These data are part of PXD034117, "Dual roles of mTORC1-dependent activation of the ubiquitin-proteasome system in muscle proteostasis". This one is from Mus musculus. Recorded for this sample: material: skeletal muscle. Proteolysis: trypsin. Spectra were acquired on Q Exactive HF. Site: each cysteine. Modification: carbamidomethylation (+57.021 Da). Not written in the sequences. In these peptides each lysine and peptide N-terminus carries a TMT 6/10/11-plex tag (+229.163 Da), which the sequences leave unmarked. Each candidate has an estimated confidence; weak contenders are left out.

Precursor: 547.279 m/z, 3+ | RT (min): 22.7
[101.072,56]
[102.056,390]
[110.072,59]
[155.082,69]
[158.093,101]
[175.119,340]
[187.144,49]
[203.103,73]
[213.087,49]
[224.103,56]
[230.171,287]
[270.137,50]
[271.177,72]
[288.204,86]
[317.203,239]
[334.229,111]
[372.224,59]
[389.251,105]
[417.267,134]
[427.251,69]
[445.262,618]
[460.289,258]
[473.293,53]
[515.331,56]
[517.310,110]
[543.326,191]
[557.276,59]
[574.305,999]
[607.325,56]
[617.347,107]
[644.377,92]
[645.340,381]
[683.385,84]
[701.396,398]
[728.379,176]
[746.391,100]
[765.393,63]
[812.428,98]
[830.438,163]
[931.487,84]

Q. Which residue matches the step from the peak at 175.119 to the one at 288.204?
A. The gap equals 113.085 and corresponds to leucine or isoleucine (L/I), which has a residue mass of 113.084.

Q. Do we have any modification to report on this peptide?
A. Yes. Modification entry: oxidation on M9.

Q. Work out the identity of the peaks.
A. y1 +R = 175.119 | y2 +L = 288.204 | y3 +T = 389.251 | y4 +A = 460.289 | y5 +M[Oxidation] = 607.325 | y7 +GT = 765.393 | b1 +S = 317.203 | b2 +Q = 445.262 | b3 +E = 574.305 | b4 +A = 645.340 | b5 +T = 746.391 | y1-NH3 = 158.093 | y2-NH3 = 271.177 | y3-NH3 = 372.224 | y5-CH4SO = 543.326 | y6-CH4SO = 644.377 | y7-CH4SO = 701.396 | y8-CH4SO = 830.438 | y9-CH4SO = 931.487 | b2-H2O = 427.251 | b3-NH3 = 557.276 | b5-H2O = 728.379 | a2 = 417.267 | a4 = 617.347 | imm. Q = 101.072 | imm. E = 102.056 | tag ion = 230.171

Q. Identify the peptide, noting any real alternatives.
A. SQEATEGTM[Oxidation]ATLR
Probability: 99%

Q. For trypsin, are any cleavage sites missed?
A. Zero.

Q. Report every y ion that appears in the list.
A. y1, y2, y3, y4, y5 and y7.